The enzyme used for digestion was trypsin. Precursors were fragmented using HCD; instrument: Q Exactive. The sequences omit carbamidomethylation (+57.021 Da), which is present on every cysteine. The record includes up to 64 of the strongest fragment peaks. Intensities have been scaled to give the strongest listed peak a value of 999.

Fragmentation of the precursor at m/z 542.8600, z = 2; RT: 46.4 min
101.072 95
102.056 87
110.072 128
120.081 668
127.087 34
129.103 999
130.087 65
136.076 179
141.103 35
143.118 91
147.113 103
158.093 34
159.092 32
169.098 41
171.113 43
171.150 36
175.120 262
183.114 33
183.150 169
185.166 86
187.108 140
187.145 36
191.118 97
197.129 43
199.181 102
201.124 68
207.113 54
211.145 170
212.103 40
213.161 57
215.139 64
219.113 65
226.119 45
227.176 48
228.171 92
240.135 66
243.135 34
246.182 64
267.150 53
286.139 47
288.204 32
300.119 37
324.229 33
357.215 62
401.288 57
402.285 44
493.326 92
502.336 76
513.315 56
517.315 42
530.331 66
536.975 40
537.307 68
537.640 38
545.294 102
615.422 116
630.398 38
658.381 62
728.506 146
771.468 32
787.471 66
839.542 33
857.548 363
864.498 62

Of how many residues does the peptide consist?
The peptide is 9 residues long.

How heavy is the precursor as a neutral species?
Neutral mass = 2 × (m/z − 1.00728) = 1083.705 Da.

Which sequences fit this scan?
VKELLTLIR (99%)

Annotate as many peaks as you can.
immonium E at 102.056 | y1-NH3+ at 158.093 | y1+ at 175.120 | b2-NH3+ at 211.145 | b2+ at 228.171 | y2+ at 288.204 | b3+ at 357.215 | y3+ at 401.288 | y8++ at 493.326 | y4+ at 502.336 | y5+ at 615.422 | y6+ at 728.506 | y7-H2O+ at 839.542 | y7+ at 857.548

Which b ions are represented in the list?
b2 and b3.

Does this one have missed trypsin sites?
missed=1; after K2.

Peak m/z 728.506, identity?
mz=728.506; ion=y6+; description=the last 6 residues (LLTLIR), charge 1+